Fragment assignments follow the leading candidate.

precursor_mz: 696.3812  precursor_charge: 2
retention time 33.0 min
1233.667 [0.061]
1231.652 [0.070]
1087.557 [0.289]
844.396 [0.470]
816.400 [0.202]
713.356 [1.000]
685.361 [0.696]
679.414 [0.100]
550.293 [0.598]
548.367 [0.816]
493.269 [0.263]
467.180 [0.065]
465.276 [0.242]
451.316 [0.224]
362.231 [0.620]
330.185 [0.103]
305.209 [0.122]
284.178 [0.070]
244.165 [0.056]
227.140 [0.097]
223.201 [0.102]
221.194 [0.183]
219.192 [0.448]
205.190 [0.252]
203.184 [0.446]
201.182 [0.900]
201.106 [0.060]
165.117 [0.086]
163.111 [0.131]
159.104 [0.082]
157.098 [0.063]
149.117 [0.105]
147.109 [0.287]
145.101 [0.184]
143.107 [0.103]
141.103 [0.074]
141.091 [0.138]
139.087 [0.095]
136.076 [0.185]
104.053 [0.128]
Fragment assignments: {"713.356": "b(4)", "548.367": "y(2)", "685.361": "a(4)", "362.231": "b(1)", "550.293": "b(3)", "844.396": "b(5)", "493.269": "b(2)", "465.276": "a(2)", "451.316": "y(1)", "816.400": "a(5)", "136.076": "Y immonium", "104.053": "M immonium", "305.209": "intact tag", "679.414": "y(3)"}
Leading candidate: (itraq8)-GMGYMPK(itraq8)
Conf.: secure, 99%
Modifications: an iTRAQ 8-plex tag on the N-terminus and an iTRAQ 8-plex tag on K7
Formula: C48[13C]14H102N14[15N]2O15S2
Mass error: -6.0 ppm
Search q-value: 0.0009
Neutral mass: 1390.748 Da

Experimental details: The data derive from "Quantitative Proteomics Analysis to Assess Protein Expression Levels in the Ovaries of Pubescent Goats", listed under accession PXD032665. Source organism: Capra hircus. Sample details: strain: Anhui white goat; material: ovary; itraq mix: prepubertal and pubertal ovaries. Proteolytic enzyme: trypsin. Which instrument? Q Exactive HF.